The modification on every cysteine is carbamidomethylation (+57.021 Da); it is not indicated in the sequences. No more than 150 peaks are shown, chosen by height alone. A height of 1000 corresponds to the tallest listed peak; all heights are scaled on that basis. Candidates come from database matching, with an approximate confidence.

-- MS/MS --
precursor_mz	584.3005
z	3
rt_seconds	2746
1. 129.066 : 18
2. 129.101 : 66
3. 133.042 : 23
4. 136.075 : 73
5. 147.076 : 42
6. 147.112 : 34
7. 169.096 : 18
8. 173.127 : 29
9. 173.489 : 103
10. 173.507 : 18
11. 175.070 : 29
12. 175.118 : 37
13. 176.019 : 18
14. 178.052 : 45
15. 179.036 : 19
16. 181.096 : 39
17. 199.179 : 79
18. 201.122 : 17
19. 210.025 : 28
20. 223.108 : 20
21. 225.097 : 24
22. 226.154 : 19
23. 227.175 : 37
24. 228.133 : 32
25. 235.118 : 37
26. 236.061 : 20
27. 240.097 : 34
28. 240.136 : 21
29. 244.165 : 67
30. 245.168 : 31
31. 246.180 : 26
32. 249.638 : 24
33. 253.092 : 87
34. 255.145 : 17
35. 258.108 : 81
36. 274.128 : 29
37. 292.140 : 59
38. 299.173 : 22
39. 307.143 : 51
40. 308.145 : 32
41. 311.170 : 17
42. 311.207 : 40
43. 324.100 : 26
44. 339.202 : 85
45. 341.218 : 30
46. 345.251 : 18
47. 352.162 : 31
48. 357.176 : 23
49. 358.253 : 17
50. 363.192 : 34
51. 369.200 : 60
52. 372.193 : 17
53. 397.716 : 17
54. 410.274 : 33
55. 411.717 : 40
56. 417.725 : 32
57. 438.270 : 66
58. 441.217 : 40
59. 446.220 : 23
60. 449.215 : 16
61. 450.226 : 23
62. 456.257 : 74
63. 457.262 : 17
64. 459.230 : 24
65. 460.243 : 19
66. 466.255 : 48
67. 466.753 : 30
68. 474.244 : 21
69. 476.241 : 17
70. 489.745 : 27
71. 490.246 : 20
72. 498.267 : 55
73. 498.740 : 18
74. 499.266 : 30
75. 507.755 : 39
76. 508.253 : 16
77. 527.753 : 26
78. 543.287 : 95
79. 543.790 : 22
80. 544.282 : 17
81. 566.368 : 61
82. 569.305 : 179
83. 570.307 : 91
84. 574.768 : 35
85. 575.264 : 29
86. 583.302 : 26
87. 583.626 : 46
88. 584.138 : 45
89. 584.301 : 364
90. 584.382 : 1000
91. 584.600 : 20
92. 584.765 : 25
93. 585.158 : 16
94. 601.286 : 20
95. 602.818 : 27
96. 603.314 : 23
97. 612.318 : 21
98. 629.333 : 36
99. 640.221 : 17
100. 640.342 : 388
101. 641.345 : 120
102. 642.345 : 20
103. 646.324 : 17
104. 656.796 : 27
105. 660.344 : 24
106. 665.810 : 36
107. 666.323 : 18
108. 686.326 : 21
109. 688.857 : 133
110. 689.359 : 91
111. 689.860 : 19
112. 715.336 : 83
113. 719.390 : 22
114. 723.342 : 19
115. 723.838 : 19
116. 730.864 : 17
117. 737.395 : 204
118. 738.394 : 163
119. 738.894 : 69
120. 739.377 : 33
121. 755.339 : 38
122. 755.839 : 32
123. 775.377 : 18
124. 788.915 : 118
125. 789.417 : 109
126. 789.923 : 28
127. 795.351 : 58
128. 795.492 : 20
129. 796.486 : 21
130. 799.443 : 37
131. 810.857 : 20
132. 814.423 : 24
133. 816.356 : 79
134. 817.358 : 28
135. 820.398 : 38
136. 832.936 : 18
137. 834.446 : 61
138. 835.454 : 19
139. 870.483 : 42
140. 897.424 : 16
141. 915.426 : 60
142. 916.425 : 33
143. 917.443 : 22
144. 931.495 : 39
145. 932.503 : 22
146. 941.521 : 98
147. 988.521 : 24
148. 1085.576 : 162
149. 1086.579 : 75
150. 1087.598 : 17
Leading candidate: SSTVGPHPGPPPPSPSPR (confident)
Modified residues: none
Elemental formula: C77H119N23O24
Calculated monoisotopic mass: 1749.8798 Da
Matched intensity: 40%
Residues whose order the peaks leave open: T3-V4, P6-H7, P15-P17
Marked peaks: 147.076 a2; 175.070 b2; 175.118 y1; 255.145 y2-NH3; 258.108 b3-H2O; 292.140 int GPH; 357.176 b4-H2O; 369.200 y7²⁺; 417.725 y8²⁺; 450.226 b10-H2O²⁺; 456.257 y4; 457.262 y4 isotope; 459.230 b10²⁺; 466.255 y9²⁺; 466.753 y9²⁺ isotope; 498.740 b11-H2O²⁺; 507.755 b11²⁺; 508.253 b11²⁺ isotope; 543.287 y5; 583.302 int PHPGPP; 584.301 prec³⁺; 602.818 y12-H2O²⁺; 603.314 y12-H2O²⁺ isotope; 640.342 y6; 641.345 y6 isotope; 642.345 y6 2nd isotope; 660.344 y13²⁺; 666.323 b7; 688.857 y14²⁺; 689.359 y14²⁺ isotope; 689.860 y14²⁺ 2nd isotope; 719.390 y7-H2O; 737.395 y7; 738.394 y7 isotope; 788.915 y16²⁺; 789.417 y16²⁺ isotope; 789.923 y16²⁺ 2nd isotope; 820.398 b9; 834.446 y8; 835.454 y8 isotope; 917.443 b10; 931.495 y9; 932.503 y9 isotope; 988.521 y10; 1085.576 y11; 1086.579 y11 isotope

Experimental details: The sample was prepared from Mus musculus. The study asks why tumor-associated macrophages cross-present antigens poorly, linking this to hyperactive lysosomal cysteine protease activity, and tests a lysosome-targeted DNA nanodevice (E64-DNA) that inhibits these proteases in mouse tumor models. Proteomics compared whole-cell lysates of M1 and M2 bone marrow-derived macrophages and sorted M1-like and M2-like tumor-associated macrophages. Digested with trypsin. The measurements used Orbitrap Fusion Lumos as the mass spectrometer and HCD for fragmentation.